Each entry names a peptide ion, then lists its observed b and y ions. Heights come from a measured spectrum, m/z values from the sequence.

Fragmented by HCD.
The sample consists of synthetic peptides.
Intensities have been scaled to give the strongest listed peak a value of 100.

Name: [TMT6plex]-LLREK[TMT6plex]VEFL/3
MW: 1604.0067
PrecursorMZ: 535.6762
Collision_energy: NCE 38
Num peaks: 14
132.102 64 y1+
279.170 100 y2+
306.723 36 b3++
343.254 57 b1+
371.245 21 b4++
456.338 57 b2+
549.874 14 b5++
575.345 14 y7++
599.408 14 b6++
631.887 50 y8++
663.929 43 b7++
741.482 36 b4+
864.539 21 y5+
993.582 21 y6+

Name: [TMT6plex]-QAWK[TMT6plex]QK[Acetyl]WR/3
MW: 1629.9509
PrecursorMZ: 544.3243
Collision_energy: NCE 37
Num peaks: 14
175.119 90 y1+
358.229 46 b1+
361.198 11 y2+
429.266 34 b2+
486.805 53 b4++
508.814 8 y5++
531.304 11 y3+
550.834 64 b5++
601.853 20 y6++
615.345 13 b3+
635.887 100 b6++
637.372 63 y7++
659.362 15 y4+
728.927 43 b7++

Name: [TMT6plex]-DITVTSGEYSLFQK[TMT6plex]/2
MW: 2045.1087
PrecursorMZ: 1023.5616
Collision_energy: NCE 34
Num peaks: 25
345.197 100 b1+
376.276 74 y1+
458.281 64 b2+
504.334 50 y2+
559.329 89 b3+
651.403 62 y3+
658.397 68 b4+
759.445 41 b5+
764.487 21 y4+
846.477 19 b6+
851.519 38 y5+
903.498 11 b7+
1032.541 35 b8+
1143.625 8 y7+
1195.604 19 b9+
1200.646 29 y8+
1282.636 18 b10+
1287.678 39 y9+
1388.726 57 y10+
1395.720 12 b11+
1487.794 16 y11+
1542.789 8 b12+
1588.842 21 y12+
1670.848 6 b13+
1701.926 9 y13+

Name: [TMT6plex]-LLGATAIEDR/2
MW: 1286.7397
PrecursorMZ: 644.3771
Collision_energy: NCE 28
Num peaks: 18
175.119 100 y1+
290.146 86 y2+
343.254 57 b1+
419.188 4 y3+
456.338 29 b2+
513.360 8 b3+
532.273 2 y4+
584.397 11 b4+
603.310 4 y5+
685.445 13 b5+
704.357 6 y6+
756.482 21 b6+
775.394 5 y7+
832.416 26 y8+
869.566 15 b7+
945.500 32 y9+
998.608 34 b8+
1113.635 36 b9+

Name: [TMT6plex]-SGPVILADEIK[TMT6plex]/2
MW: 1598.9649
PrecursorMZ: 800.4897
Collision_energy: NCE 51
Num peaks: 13
317.202 81 b1+
374.224 100 b2+
376.276 39 y1+
471.276 33 b3+
489.360 12 y2+
570.345 80 b4+
618.402 7 y3+
683.429 22 b5+
733.429 2 y4+
796.513 5 b6+
804.466 2 y5+
867.550 1 b7+
982.577 3 b8+

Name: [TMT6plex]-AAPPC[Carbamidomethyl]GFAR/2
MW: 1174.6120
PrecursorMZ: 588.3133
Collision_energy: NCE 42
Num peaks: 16
175.119 55 y1+
246.156 5 y2+
301.207 75 b1+
354.168 4 y6++
372.244 100 b2+
393.224 2 y3+
402.695 6 y7++
450.246 9 y4+
469.297 12 b3+
610.277 4 y5+
707.329 11 y6+
726.381 5 b5+
783.402 14 b6+
804.382 27 y7+
875.419 11 y8+
930.471 3 b7+

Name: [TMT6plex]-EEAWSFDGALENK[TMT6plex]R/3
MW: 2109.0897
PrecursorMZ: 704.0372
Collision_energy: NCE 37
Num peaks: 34
175.119 18 y1+
266.692 2 y2++
323.714 13 y3++
359.213 16 b1+
388.235 3 y4++
444.777 3 y5++
480.295 4 y6++
488.255 25 b2+
508.806 100 y7++
559.292 30 b3+
566.320 4 y8++
639.854 3 y9++
646.420 5 y3+
683.370 8 y10++
745.372 20 b4+
775.462 6 y4+
776.409 8 y11++
811.928 7 y12++
832.404 19 b5+
876.449 10 y13++
888.546 5 y5+
959.584 2 y6+
968.496 11 b13++
979.472 9 b6+
1016.605 14 y7+
1094.499 28 b7+
1131.632 7 y8+
1151.521 7 b8+
1222.558 7 b9+
1278.700 4 y9+
1335.642 1 b10+
1365.732 8 y10+
1464.684 2 b11+
1551.812 2 y11+

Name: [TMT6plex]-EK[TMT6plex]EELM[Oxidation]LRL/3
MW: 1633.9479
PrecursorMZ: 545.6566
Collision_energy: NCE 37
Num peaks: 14
132.102 14 y1+
288.203 8 y2+
358.739 15 b2++
359.213 14 b1+
401.287 12 y3+
423.260 35 b3++
487.782 100 b4++
544.324 96 b5++
548.323 4 y4+
617.841 46 b6++
638.878 8 y8++
661.407 7 y5+
674.383 12 b7++
790.449 4 y6+

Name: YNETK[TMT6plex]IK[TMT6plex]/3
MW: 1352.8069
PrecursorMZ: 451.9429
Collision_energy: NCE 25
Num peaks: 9
278.114 25 b2+
376.276 42 y1+
407.156 5 b3+
423.812 42 y3++
433.234 6 b5++
474.336 60 y4++
489.360 31 y2+
538.858 100 y5++
595.879 54 y6++

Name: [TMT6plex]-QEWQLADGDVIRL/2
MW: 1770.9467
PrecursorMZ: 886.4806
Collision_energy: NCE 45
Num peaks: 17
288.203 26 y2+
358.229 83 b1+
401.287 8 y3+
486.280 5 y9++
487.271 100 b2+
500.355 58 y4+
672.404 46 y6+
673.351 36 b3+
787.431 3 y7+
801.409 49 b4+
858.468 10 y8+
914.493 12 b5+
971.552 3 y9+
985.530 4 b6+
1100.557 6 b7+
1272.606 9 b9+
1285.690 3 y11+

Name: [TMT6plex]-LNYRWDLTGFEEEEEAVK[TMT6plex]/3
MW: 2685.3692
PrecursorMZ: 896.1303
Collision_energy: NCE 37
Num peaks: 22
343.254 86 b1+
376.276 100 y1+
388.734 14 b4++
475.344 43 y2+
539.288 83 b6++
546.381 47 y3+
595.830 7 b7++
646.353 9 b8++
674.864 12 b9++
675.424 32 y4+
748.398 15 b10++
804.466 33 y5+
812.920 32 b11++
877.441 40 b12++
933.509 18 y6+
941.962 22 b13++
1006.484 23 b14++
1062.552 9 y7+
1071.005 18 b15++
1077.568 14 b6+
1106.523 12 b16++
1172.568 7 y17++